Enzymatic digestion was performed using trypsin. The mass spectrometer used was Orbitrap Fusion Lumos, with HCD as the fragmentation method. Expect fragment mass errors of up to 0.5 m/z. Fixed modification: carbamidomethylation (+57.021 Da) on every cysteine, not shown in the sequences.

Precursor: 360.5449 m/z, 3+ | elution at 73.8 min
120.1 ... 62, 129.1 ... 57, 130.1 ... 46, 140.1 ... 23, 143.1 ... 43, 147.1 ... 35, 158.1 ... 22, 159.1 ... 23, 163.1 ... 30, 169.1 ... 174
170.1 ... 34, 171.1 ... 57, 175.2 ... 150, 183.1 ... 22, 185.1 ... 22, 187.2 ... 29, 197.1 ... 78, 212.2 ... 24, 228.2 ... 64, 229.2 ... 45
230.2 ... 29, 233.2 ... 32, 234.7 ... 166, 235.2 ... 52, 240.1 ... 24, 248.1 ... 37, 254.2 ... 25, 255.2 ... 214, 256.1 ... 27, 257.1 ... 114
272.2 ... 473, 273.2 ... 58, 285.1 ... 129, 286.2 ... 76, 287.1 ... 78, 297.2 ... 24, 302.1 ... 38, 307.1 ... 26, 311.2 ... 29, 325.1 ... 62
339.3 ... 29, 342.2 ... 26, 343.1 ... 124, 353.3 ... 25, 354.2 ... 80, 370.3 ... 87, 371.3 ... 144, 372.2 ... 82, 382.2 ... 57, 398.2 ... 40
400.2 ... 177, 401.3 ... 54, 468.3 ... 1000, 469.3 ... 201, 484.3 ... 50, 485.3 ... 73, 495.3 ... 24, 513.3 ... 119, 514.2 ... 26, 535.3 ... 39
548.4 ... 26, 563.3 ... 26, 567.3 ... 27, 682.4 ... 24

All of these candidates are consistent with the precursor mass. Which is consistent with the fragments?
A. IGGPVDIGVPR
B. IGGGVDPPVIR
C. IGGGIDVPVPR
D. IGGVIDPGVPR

It's C: IGGGIDVPVPR.

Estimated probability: 0.99
Peak annotations:
m/z 175.2: y1
m/z 272.2: y2
m/z 371.3: y3
m/z 468.3: y4
m/z 234.7: y4++
m/z 567.3: y5
m/z 682.4: y6
m/z 171.1: b2
m/z 228.2: b3
m/z 285.1: b4
m/z 513.3: b6
m/z 254.2: y2-H2O
m/z 255.2: y2-NH3
m/z 353.3: y3-H2O
m/z 354.2: y3-NH3
m/z 257.1: b6++ or a4
m/z 469.3: y4 13C
m/z 514.2: b6 13C